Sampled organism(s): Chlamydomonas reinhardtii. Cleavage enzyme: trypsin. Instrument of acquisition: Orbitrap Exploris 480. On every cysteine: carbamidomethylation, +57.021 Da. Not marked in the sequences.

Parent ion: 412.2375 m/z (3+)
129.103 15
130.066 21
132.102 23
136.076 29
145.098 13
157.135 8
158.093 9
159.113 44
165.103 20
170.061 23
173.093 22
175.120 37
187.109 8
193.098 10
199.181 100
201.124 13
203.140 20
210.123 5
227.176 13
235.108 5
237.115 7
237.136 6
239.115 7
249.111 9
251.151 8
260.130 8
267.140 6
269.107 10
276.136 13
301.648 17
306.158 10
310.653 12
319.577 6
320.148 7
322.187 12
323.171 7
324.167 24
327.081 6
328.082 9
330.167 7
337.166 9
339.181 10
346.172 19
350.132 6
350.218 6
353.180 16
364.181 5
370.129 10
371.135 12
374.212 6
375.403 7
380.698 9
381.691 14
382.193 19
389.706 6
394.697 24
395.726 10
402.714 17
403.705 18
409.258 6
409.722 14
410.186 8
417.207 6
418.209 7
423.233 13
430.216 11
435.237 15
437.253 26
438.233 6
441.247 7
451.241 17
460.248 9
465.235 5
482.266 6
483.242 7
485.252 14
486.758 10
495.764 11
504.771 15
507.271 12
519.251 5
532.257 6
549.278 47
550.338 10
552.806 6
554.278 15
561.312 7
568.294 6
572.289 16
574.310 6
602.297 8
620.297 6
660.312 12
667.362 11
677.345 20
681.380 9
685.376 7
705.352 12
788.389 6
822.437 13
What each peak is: {"132.102": "y1 +L", "203.140": "y2 +A", "441.247": "y4 +HT", "572.289": "y5 +M", "685.376": "y6 +L", "822.437": "y7 +H", "504.771": "y9²⁺ +SV", "561.312": "y10²⁺ +I", "227.176": "b2 +LI", "550.338": "b5 +SVH", "423.233": "y4-H2O", "554.278": "y5-H2O", "667.362": "y6-H2O", "402.714": "y7-H2O²⁺", "495.764": "y9-H2O²⁺", "199.181": "a2", "306.158": "int. SVH-H2O", "324.167": "int. SVH", "350.218": "int. VHL", "382.193": "int. HLM", "437.253": "int. ISVH", "483.242": "int. LMHT", "519.251": "int. HLMH"}
Likeliest peptide: LISVHLMHTAL
Match probability: 0.99
Monoisotopic mass: 1233.6904 Da
Precursor error: +0.2 ppm
Matched intensity: 30%
Bond coverage: 8 of 10
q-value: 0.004
Neutral mass: 1233.691 Da
Cleavage: one end was not made by the enzyme